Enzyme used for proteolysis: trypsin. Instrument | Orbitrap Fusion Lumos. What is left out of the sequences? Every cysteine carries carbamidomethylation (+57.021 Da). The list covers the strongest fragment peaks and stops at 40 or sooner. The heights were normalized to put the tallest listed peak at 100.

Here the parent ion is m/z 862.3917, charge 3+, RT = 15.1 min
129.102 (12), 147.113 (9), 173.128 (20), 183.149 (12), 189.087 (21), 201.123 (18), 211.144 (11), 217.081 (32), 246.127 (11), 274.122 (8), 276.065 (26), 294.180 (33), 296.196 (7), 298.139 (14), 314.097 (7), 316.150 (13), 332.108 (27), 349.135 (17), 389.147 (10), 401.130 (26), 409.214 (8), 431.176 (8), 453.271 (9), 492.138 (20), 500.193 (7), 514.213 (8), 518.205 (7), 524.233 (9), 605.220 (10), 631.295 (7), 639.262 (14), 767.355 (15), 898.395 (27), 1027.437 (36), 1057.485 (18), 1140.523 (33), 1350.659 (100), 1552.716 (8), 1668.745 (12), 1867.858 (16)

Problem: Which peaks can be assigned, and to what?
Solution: 129.102 [y1-H2O], 147.113 [y1], 173.128 [int. LS-CO], 183.149 [int. PL-CO], 189.087 [a2], 201.123 [int. LS], 211.144 [int. PL], 217.081 [b2], 246.127 [int. CI-CO], 274.122 [int. CI], 276.065 [int. DC], 294.180 [y2], 298.139 [int. SLD-H2O], 314.097 [b3-H2O], 316.150 [int. SLD], 332.108 [b3], 389.147 [int. DCI], 431.176 [int. LDSD], 453.271 [int. PLLE], 492.138 [b4], 524.233 [y4], 605.220 [b5], 639.262 [y5], 767.355 [y6], 898.395 [y7], 1027.437 [y8], 1140.523 [y9], 1350.659 [y11], 1552.716 [y13], 1867.858 [y16]

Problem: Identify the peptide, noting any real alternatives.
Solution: SEDCILSLDSDPLLEMKDDDFK (0.99)